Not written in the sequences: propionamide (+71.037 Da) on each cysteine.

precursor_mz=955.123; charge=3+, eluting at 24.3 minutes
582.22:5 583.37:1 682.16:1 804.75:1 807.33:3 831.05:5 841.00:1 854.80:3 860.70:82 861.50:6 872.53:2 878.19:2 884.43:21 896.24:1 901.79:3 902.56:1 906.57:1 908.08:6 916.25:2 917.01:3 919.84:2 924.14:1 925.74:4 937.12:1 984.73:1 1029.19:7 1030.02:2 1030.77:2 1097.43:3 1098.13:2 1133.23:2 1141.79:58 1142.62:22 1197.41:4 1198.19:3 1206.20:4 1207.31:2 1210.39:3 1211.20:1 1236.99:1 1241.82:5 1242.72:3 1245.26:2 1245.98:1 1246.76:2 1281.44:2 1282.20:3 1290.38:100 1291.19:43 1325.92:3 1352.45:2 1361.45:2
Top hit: AAAAPAEPQPQPQEDAKEKTPETTSEAA
Probability: 99%
PTMs: none | Molecular formula: C120H191N33O48 | Theoretical neutral mass: 2862.3519 Da | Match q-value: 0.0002 | Neutral mass: 2862.347 Da | Order not fixed by the main ion series: P8-Q9, P10-A28
Fragment assignments: 582.22 (b7+) | 583.37 (b7+ isotope) | 807.33 (b9+) | 860.70 (y24+++) | 884.43 (y25+++) | 1029.19 (y19++) | 1141.79 (y21++) | 1206.20 (y22++) | 1241.82 (y23++) | 1290.38 (y24++) | 1325.92 (y25++)

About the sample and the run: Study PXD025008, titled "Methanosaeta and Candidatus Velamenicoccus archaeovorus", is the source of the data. Sample details: run type: fraction series; organism: Methanosaeta and Candidatus Velamenicoccus archaeovorus (enrichment culture); material: cells; medium: methanogenic medium with limonene as carbon source; extract: 10 000 S pellet (10kS cells); fraction: gel slice 02. The peptides result from digestion with trypsin. Mass spectrometer LTQ Orbitrap Velos, fragmentation CID. Low-resolution MS/MS; allow 0.5 m/z on fragment masses.